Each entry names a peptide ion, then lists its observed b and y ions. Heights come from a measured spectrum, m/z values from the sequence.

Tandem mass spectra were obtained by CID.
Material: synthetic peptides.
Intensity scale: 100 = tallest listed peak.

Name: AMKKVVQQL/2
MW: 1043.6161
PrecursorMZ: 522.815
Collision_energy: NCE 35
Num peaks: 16
203.085 9 b2+
260.160 29 y2+
331.180 5 b3+
388.219 11 y3+
393.239 8 b7++
421.777 50 y7++
457.268 100 b8++
459.275 13 b4+
487.287 36 y4+
558.343 29 b5+
586.356 8 y5+
657.412 55 b6+
714.451 42 y6+
785.470 71 b7+
842.546 31 y7+
913.529 15 b8+

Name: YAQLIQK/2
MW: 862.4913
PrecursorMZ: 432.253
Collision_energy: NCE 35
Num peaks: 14
147.113 17 y1+
235.108 44 b2+
251.173 1 y4++
275.171 8 y2+
315.203 7 y5++
350.721 2 y6++
363.166 14 b3+
388.255 20 y3+
476.250 9 b4+
501.340 32 y4+
589.334 12 b5+
629.398 100 y5+
700.435 23 y6+
717.393 17 b6+

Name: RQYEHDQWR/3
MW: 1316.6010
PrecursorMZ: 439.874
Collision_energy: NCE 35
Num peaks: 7
357.670 60 b5++
371.175 40 y5++
415.183 80 b6++
479.212 40 b7++
489.257 60 y3+
577.273 100 b4+
604.284 100 y4+

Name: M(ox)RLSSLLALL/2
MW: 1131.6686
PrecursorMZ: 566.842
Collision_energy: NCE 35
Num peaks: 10
245.186 6 y2+
316.223 2 y3+
409.234 3 b7++
429.307 1 y4+
444.752 50 b8++
501.294 100 b9++
704.376 2 b6+
817.460 7 b7+
888.497 29 b8+
1001.581 2 b9+

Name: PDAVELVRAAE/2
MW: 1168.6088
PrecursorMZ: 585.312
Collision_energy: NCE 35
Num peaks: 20
213.087 5 b2+
284.124 7 b3+
383.193 5 b4+
440.748 3 b8++
446.236 8 y4+
476.267 8 b9++
479.272 100 y9++
512.235 15 b5+
536.785 1 y10++
545.304 7 y5+
625.319 4 b6+
658.388 8 y6+
724.388 3 b7+
787.431 16 y7+
880.489 3 b8+
886.499 4 y8+
951.526 2 b9+
957.536 14 y9+
1022.563 2 b10+
1072.563 1 y10+

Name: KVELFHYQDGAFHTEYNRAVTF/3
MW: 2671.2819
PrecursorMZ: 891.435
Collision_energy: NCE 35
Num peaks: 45
267.134 6 y2+
357.213 2 b3+
470.297 10 b4+
550.772 4 y9++
580.790 6 b9++
593.341 10 y5+
609.301 8 b10++
617.366 19 b5+
619.302 35 y10++
644.820 12 b11++
692.836 8 y11++
707.383 15 y6+
718.354 21 b12++
728.354 6 y12++
754.425 33 b6+
756.865 90 y13++
786.883 48 b13++
814.379 15 y14++
837.407 46 b14++
870.447 77 y7+
878.408 8 y15++
901.928 10 b15++
917.488 15 b7+
959.940 60 y16++
983.460 15 b16++
999.489 52 y8+
1028.469 92 y17++
1040.482 12 b17++
1045.547 10 b8+
1100.537 100 y9+
1102.003 71 y18++
1118.532 12 b18++
1154.051 19 b19++
1158.545 40 y19++
1160.573 88 b9+
1203.585 88 b20++
1217.595 8 b10+
1223.067 52 y20++
1237.596 23 y10+
1254.109 8 b21++
1272.601 35 y21++
1288.632 19 b11+
1384.664 8 y11+
1435.700 35 b12+
1512.723 10 y13+

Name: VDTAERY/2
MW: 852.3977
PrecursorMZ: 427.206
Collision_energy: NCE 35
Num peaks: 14
182.081 11 y1+
215.103 45 b2+
316.150 12 b3+
320.158 10 y5++
336.669 4 b6++
338.182 7 y2+
377.672 1 y6++
387.187 6 b4+
467.225 38 y3+
516.230 3 b5+
538.262 28 y4+
639.310 100 y5+
672.331 12 b6+
754.337 14 y6+

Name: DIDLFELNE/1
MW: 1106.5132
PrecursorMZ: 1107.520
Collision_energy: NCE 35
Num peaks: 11
344.145 2 b3+
457.229 4 b4+
504.230 6 y4+
604.298 11 b5+
651.298 7 y5+
733.340 55 b6+
764.383 5 y6+
846.424 100 b7+
879.409 7 y7+
960.467 65 b8+
992.494 2 y8+

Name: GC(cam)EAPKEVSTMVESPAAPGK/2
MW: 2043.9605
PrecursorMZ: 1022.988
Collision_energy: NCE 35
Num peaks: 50
301.187 43 y3+
347.102 3 b3+
372.224 14 y4+
418.139 5 b4+
443.261 3 y5+
493.752 3 y10++
515.192 4 b5+
530.242 4 b10++
540.314 47 y6+
544.276 7 y11++
587.792 4 y12++
595.763 4 b11++
627.346 43 y7+
637.326 7 y13++
643.287 13 b6+
645.297 4 b12++
701.848 62 y14++
709.818 7 b13++
753.334 4 b14++
756.389 31 y8+
765.895 7 y15++
772.329 16 b7+
814.422 91 y16++
837.379 11 b16++
849.940 20 y17++
855.457 56 y9+
871.398 47 b8+
872.898 100 b17++
914.461 10 y18++
921.424 5 b18++
949.935 12 b19++
958.430 34 b9+
986.498 43 y10+
994.477 15 y19++
1059.478 12 b10+
1087.545 16 y11+
1174.577 58 y12+
1190.518 12 b11+
1273.646 31 y13+
1289.586 35 b12+
1402.688 49 y14+
1418.629 40 b13+
1505.661 40 b14+
1530.783 3 y15+
1602.714 2 b15+
1627.836 34 y16+
1673.751 14 b16+
1698.873 3 y17+
1744.788 99 b17+
1898.862 2 b19+

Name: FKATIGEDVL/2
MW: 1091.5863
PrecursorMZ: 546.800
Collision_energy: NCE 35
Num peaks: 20
231.170 14 y2+
276.171 28 b2+
346.197 6 y3+
347.208 6 b3+
374.205 4 b7++
431.719 29 b8++
448.255 22 b4+
473.266 5 y9++
475.240 8 y4+
481.253 56 b9++
532.261 24 y5+
561.340 49 b5+
618.361 6 b6+
645.345 24 y6+
746.393 8 y7+
747.404 52 b7+
817.430 39 y8+
862.430 51 b8+
945.525 4 y9+
961.499 100 b9+

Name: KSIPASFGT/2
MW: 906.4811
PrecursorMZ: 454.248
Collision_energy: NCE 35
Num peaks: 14
177.087 5 y2+
216.134 2 b2+
324.155 5 y3+
329.218 67 b3+
394.719 8 b8++
411.187 5 y4+
426.271 4 b4+
482.225 4 y5+
497.308 8 b5+
579.277 100 y6+
584.340 14 b6+
692.361 3 y7+
731.409 22 b7+
788.430 16 b8+

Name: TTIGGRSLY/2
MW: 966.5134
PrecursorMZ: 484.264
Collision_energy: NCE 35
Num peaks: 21
182.081 14 y1+
203.103 31 b2+
295.165 2 y2+
298.164 38 y5++
316.187 4 b3+
326.674 2 y6++
337.185 2 b7++
373.208 6 b4+
382.197 4 y3+
383.216 84 y7++
393.727 9 b8++
430.230 2 b5+
433.740 8 y8++
538.298 4 y4+
586.331 5 b6+
595.320 21 y5+
652.341 100 y6+
673.363 4 b7+
765.425 90 y7+
786.447 31 b8+
866.473 1 y8+

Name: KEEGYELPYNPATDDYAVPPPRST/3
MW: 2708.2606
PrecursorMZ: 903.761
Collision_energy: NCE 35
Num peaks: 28
327.682 10 y6++
460.251 2 y4+
557.304 6 y5+
607.272 2 b5+
654.357 97 y6+
736.315 3 b6+
743.862 8 y14++
746.851 2 b13++
753.425 7 y7+
800.884 1 y15++
804.365 3 b14++
824.462 5 y8+
849.399 19 b7+
861.878 2 b15++
882.415 4 y16++
930.942 16 y17++
943.410 4 b16++
946.452 1 b8+
978.929 11 b17++
987.526 5 y9+
1028.463 100 b18++
1076.989 2 b19++
1102.553 2 y10+
1109.515 3 b9+
1217.580 2 y11+
1223.558 6 b10+
1318.627 1 y12+
1320.611 1 b11+